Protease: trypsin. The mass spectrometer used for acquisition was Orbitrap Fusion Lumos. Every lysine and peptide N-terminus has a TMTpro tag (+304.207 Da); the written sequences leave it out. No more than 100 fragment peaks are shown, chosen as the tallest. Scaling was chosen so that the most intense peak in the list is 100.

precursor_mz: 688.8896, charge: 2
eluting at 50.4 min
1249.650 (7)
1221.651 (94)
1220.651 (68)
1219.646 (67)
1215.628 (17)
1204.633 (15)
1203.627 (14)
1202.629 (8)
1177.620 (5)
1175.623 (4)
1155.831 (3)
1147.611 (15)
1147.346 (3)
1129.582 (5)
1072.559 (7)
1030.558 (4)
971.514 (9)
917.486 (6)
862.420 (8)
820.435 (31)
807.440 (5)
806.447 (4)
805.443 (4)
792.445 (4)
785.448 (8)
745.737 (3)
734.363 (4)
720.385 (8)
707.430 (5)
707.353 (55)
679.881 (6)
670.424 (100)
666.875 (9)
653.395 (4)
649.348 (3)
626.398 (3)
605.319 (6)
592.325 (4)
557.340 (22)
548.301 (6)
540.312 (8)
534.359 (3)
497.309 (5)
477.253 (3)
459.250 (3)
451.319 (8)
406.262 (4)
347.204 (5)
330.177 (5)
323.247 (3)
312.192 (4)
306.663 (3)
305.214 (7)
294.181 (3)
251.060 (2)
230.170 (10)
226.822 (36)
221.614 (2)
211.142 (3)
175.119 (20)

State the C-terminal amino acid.
Arginine [R].

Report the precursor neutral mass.
1375.765 Da, obtained as 2 × (m/z − 1.00728).

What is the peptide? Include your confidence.
TGEDIPITAR
Reliability: 99%

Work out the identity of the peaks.
175.119 (y1), 347.204 (y3), 557.340 (y5), 670.424 (y6), 785.448 (y7), 971.514 (y9), 406.262 (b1), 592.325 (b3), 707.353 (b4), 820.435 (b5), 917.486 (b6), 330.177 (y3-NH3), 540.312 (y5-NH3), 653.395 (y6-NH3), 477.253 (y9-H2O++), 792.445 (a5), 679.881 (precursor-H2O++), 294.181 (PIT-H2O internal), 312.192 (PIT internal), 305.214 (intact tag)

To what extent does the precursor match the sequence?
By calculation the m/z is 688.8889, which means an error of +1.1 ppm.

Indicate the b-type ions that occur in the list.
b1, b3, b4, b5 and b6.

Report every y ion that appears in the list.
y1, y3, y5, y6, y7 and y9.